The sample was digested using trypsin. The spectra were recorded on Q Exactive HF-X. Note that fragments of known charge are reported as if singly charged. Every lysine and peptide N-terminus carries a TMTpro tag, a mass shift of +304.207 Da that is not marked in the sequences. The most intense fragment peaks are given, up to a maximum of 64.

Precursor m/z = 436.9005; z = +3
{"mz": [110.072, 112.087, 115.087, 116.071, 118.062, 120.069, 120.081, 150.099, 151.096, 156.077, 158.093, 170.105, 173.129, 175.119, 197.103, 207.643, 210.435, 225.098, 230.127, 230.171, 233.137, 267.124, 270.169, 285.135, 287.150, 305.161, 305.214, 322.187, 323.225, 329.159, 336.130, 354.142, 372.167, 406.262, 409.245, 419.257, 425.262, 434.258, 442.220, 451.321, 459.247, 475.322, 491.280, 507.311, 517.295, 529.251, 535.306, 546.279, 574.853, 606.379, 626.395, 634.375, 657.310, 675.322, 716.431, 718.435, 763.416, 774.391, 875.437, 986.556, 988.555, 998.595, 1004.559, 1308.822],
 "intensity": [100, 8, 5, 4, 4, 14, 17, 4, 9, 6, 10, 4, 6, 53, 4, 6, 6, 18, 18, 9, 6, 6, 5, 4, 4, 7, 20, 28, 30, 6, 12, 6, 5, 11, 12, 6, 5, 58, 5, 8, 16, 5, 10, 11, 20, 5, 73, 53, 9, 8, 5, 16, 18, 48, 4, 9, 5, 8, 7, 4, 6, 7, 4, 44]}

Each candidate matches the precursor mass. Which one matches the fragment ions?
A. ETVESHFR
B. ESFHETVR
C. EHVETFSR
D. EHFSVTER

Candidate A: ETVESHFR. Matches among the b and y ions: 12 for A, 3 for B, 3 for C and 3 for D.

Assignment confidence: confident
Peak assignments: Imm-H 110.07, Imm-R-NH3 112.09, Imm-F 120.08, y1-NH3 158.09, y1 175.12, int. SH-CO 197.10, int. SH 225.10, y3²⁺ 230.13, int. HF 285.14, y2-NH3 305.16, whole tag 305.21, y2 322.19, y5-H2O²⁺ 329.16, int. ESH-H2O 336.13, int. ESH 354.14, int. SHF 372.17, a1 406.26, b1 434.26, y3-NH3 442.22, y3 459.25, a2 507.31, b2-H2O 517.30, y4-NH3 529.25, b2 535.31, y4 546.28, a3 606.38, b3 634.38, y5-H2O 657.31, y5 675.32, b4 763.42, y6 774.39, y7 875.44